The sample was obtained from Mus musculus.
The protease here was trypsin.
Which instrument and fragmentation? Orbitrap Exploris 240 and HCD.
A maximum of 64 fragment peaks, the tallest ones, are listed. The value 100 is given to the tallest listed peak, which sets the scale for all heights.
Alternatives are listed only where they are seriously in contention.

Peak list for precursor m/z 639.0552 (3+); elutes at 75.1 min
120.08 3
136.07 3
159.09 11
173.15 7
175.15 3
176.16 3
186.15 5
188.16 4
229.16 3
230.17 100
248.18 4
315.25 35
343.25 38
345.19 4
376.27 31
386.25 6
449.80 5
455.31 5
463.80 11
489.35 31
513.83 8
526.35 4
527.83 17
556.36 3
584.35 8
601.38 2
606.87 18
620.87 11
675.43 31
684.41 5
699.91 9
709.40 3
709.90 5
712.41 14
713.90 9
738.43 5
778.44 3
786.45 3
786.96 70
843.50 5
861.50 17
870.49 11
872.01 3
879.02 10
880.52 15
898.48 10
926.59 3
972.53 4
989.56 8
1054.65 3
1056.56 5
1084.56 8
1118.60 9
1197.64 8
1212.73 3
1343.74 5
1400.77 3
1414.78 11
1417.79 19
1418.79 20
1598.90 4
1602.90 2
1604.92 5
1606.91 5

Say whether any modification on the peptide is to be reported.
Yes, as follows: a TMT 6/10/11-plex tag on the N-terminus, a TMT 6/10/11-plex tag on K3 and a TMT 6/10/11-plex tag on K9.

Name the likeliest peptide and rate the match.
[+229.1629]-IPK[+229.1629]EQWWLK[+229.1629] (prob. 99%)

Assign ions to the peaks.
* 376.27 = y1
* 489.35 = y2
* 675.43 = y3
* 861.50 = y4
* 989.56 = y5
* 1118.60 = y6
* 738.43 = y7^2
* 786.96 = y8^2
* 343.25 = b1
* 926.59 = b4
* 463.80 = b4^2
* 1054.65 = b5
* 527.83 = b5^2
* 620.87 = b6^2
* 713.90 = b7^2
* 843.50 = y4-H2O
* 972.53 = y5-NH3
* 778.44 = y8-NH3^2
* 315.25 = a1
* 455.31 = int PK[+229.1629]
* 584.35 = int PK[+229.1629]E
* 712.41 = int PK[+229.1629]EQ
* 898.48 = int PK[+229.1629]EQW
* 1084.56 = int PK[+229.1629]EQWW
* 159.09 = imm(W)
* 230.17 = tag ion

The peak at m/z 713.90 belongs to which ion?
The peak at m/z 713.90 is assigned to b7^2, which represents the first 7 residues (IPKEQWW), charge 2+.

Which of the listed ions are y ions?
y1, y2, y3, y4, y5, y6, y7 and y8.

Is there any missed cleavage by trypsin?
Yes, 1: after K3.

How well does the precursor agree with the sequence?
Against the calculated m/z of 639.0639, the error is -13.7 ppm.